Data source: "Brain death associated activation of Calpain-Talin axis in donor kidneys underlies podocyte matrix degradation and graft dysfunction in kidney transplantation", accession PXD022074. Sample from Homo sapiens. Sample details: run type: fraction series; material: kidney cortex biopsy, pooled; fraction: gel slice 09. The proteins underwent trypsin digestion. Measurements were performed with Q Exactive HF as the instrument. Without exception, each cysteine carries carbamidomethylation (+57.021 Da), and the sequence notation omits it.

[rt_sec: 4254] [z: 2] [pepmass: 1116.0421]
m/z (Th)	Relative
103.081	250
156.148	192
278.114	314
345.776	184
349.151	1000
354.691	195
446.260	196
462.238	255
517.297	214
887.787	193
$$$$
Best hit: YNALVMSAFNNDAGFVAALDK - fairly confident, 90%
PTMs: none | Bond coverage: 5 of 20 | Observed mass: 2230.070 Da
Interpreted peaks: 278.114 = b2; 349.151 = b3; 446.260 = y4; 462.238 = b4; 517.297 = y5